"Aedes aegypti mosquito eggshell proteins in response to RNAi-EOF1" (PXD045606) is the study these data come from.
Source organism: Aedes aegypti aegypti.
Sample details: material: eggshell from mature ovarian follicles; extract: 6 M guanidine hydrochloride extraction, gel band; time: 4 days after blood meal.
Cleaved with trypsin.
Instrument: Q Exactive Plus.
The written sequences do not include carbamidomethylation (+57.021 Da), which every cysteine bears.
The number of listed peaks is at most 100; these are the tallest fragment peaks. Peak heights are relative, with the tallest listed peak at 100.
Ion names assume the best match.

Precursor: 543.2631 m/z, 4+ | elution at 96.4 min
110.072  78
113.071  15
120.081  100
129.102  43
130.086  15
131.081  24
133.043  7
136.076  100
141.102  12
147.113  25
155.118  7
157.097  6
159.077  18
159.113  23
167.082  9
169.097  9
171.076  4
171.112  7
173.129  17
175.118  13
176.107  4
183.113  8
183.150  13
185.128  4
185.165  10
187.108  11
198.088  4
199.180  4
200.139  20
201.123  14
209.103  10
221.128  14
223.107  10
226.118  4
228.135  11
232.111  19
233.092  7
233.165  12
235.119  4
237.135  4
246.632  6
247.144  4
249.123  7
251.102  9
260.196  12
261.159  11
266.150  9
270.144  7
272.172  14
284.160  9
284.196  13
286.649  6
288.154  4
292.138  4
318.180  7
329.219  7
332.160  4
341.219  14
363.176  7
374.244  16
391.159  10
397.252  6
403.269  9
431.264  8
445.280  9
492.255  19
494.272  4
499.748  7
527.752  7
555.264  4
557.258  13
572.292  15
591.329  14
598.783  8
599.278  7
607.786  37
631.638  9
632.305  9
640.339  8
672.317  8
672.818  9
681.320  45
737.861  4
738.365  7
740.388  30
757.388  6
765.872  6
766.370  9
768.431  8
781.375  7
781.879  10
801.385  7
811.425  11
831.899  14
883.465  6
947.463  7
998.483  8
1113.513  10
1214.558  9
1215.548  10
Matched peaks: 147.11 y1+, 260.20 y2+, 397.25 y3+, 176.11 y4+++, 640.34 y5+, 768.43 y6+, 883.47 y7+, 998.48 y8+, 499.75 y8++, 1113.51 y9+, 557.26 y9++, 1214.56 y10+, 607.79 y10++, 681.32 y11++, 737.86 y12++, 781.38 y13++, 831.90 y14++, 159.08 b2+, 129.10 y1-H2O+, 130.09 y1-NH3+, 598.78 y10-H2O++, 599.28 y10-NH3++, 672.32 y11-H2O++, 391.16 b4-H2O+, 131.08 a2+, 159.11 int. SV-CO, 169.10 int. SV-H2O, 173.13 int. VT-CO, 183.11 int. VT-H2O, 187.11 int. SV, 201.12 int. VT, 221.13 int. FT-CO, 223.11 int. YS-CO, 233.09 int. YS-H2O, 233.17 int. LF-CO, 249.12 int. FT, 251.10 int. YS, 261.16 int. LF, 270.14 int. SVT-H2O, 288.15 int. SVT, 110.07 Imm-H, 120.08 Imm-F, 136.08 Imm-Y, 672.82 y11-H2O++ 13C, 738.37 y12++ 13C, 781.88 y13++ 13C
Best candidate: GTYSVTSLFTDDDKNEHLK (very high, 99%)
Modifications: none
Molecular formula: C94H144N24O35
Monoisotopic mass: 2169.0226 Da
Precursor mass error: +0.3 ppm
Explained intensity: 62%
Bond coverage: 15 of 18
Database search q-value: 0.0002
Observed mass: 2169.023 Da
Order not fixed by the main ion series: G1-T2, Y3-V5